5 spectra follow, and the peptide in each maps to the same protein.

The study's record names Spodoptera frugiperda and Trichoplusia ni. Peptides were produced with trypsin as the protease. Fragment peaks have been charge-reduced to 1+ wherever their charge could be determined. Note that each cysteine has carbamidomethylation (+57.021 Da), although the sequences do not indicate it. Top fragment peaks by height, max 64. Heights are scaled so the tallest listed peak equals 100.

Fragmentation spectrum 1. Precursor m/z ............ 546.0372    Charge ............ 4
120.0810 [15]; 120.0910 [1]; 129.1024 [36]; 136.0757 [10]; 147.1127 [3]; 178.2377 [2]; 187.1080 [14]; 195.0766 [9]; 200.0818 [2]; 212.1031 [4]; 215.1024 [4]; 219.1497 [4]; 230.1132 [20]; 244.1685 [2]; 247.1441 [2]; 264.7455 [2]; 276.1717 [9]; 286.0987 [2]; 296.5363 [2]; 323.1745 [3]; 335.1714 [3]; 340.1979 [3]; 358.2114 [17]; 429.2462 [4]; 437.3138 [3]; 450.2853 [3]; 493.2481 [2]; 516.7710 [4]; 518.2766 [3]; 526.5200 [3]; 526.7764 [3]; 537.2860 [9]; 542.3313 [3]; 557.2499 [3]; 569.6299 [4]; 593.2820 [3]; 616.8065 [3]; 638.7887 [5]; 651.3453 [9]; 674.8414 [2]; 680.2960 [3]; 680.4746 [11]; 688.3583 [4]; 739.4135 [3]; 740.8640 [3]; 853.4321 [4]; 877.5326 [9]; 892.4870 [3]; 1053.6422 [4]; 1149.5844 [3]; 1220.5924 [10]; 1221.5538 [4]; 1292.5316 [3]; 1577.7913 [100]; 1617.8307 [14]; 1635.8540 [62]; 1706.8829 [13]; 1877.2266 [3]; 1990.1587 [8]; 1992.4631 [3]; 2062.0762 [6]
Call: TQVFKPGEMFHLSHLAPNK (prob. 99%)
Assignments:
  120.0810 immonium F
  129.1024 y1-H2O
  147.1127 y1
  212.1031 b2-H2O
  230.1132 b2
  340.1979 y6 2+
  358.2114 y3
  429.2462 y4
  542.3313 y5
  651.3453 y17 3+
  1577.7913 y14
  2062.0762 y18-H2O

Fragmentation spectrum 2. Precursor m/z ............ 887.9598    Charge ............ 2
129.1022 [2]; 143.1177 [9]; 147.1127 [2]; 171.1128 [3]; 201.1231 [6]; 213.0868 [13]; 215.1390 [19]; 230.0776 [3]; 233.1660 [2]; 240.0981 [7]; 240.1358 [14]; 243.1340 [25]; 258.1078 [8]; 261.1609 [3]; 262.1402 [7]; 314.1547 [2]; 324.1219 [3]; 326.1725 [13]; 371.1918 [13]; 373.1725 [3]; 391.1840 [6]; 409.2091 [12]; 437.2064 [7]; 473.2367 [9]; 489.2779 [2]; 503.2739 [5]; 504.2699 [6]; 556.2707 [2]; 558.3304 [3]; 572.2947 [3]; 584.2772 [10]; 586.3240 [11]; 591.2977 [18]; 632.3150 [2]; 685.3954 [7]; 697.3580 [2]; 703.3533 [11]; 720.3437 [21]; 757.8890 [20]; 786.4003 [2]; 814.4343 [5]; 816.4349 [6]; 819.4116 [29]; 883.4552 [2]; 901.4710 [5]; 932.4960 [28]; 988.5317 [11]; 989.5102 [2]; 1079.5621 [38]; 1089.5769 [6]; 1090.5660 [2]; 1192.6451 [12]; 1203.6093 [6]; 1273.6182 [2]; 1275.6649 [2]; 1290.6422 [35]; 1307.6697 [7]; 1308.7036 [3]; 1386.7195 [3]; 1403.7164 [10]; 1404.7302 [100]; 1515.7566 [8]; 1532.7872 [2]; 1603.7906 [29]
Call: IEQPDIFLVESLEDK (prob. 99%)
Assignments:
  129.1022 y1-H2O
  147.1127 y1
  201.1231 internal-SL
  213.0868 internal-PD
  215.1390 a2
  233.1660 internal-IF-CO
  240.0981 internal-EQ-H2O
  243.1340 b2
  258.1078 internal-EQ
  261.1609 internal-IF
  262.1402 y2
  326.1725 internal-PDI
  371.1918 b3
  373.1725 y3-H2O
  391.1840 y3
  473.2367 internal-PDIF
  504.2699 y4
  586.3240 internal-PDIFL
  591.2977 y5
  685.3954 internal-PDIFLV
  720.3437 y6
  757.8890 y13-H2O 2+
  819.4116 y7
  932.4960 y8
  1079.5621 y9
  1192.6451 y10
  1290.6422 y11-NH3
  1307.6697 y11
  1386.7195 y12-H2O
  1404.7302 y12
  1515.7566 y13-NH3
  1532.7872 y13

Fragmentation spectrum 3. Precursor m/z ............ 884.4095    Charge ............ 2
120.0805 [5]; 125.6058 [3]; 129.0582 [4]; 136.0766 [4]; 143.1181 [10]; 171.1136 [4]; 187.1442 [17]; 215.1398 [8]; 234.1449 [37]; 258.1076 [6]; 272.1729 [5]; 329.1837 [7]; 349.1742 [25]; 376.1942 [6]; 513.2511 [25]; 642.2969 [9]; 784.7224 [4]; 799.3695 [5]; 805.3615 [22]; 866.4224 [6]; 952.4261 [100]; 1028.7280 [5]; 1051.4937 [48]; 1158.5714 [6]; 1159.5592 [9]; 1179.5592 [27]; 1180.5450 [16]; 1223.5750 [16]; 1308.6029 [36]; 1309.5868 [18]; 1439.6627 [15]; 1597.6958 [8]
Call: AVGTMEQVFYEHSNR (prob. 99%)
Assignments:
  120.0805 immonium F
  136.0766 immonium Y
  143.1181 a2
  171.1136 b2
  258.1076 internal-EQ
  329.1837 b4
  376.1942 y3
  513.2511 y4
  642.2969 y5
  799.3695 y13 2+
  805.3615 y6
  952.4261 y7
  1051.4937 y8
  1179.5592 y9
  1308.6029 y10
  1439.6627 y11
  1597.6958 y13

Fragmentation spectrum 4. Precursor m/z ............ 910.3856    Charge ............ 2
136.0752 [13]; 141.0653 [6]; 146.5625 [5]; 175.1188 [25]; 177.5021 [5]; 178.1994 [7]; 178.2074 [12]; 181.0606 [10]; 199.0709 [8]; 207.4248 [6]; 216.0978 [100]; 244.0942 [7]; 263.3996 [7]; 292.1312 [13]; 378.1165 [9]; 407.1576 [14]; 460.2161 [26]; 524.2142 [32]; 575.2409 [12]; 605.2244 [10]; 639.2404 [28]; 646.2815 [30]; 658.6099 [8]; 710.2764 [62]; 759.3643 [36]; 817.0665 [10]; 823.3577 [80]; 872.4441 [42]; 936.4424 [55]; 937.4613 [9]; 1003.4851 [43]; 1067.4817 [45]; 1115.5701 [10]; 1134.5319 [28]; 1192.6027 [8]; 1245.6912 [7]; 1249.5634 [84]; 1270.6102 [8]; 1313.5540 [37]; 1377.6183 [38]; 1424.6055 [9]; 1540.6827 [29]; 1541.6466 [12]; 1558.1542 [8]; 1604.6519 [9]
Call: SQYQDMMLLADSM(ox)DR (prob. 99%)
Assignments:
  136.0752 immonium Y
  175.1188 y1
  199.0709 b2-NH3
  216.0978 b2
  244.0942 internal-QD
  292.1312 internal-QY
  378.1165 internal-DMM
  407.1576 internal-YQD
  460.2161 y8-NH3 2+
  524.2142 y4
  575.2409 y5-CH4SO
  605.2244 b5-NH3
  639.2404 y5
  646.2815 y6-CH4SO
  710.2764 y6
  759.3643 y7-CH4SO
  823.3577 y7
  872.4441 y8-CH4SO
  936.4424 y8
  1003.4851 y9-CH4SO
  1067.4817 y9
  1134.5319 y10-CH4SO
  1313.5540 y11
  1377.6183 y12-CH4SO
  1540.6827 y13-CH4SO

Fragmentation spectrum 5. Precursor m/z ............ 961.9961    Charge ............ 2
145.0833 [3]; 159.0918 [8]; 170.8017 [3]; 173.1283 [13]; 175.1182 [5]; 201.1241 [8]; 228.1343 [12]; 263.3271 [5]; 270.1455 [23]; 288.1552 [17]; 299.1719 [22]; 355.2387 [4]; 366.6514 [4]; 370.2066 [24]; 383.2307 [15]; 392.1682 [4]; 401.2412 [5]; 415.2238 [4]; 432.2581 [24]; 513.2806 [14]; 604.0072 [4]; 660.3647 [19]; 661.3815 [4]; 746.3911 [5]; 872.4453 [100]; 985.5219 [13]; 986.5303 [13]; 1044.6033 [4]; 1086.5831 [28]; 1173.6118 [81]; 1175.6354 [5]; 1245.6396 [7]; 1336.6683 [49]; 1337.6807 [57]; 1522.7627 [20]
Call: SLSLWYSTLPDLDISGR (prob. 99%)
Assignments:
  159.0918 immonium W
  173.1283 a2
  175.1182 y1
  201.1241 b2
  270.1455 b3-H2O
  288.1552 b3
  383.2307 b4-H2O
  401.2412 b4
  415.2238 y4-NH3
  432.2581 y4
  660.3647 y6
  872.4453 y8
  985.5219 y9
  986.5303 y9 M+1
  1086.5831 y10
  1173.6118 y11
  1245.6396 b11-H2O
  1336.6683 y12
  1337.6807 y12 M+1
  1522.7627 y13

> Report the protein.
Vacuolar protein sorting-associated protein 13 (LOC113507727, A0A7E5X254, Trichoplusia ni).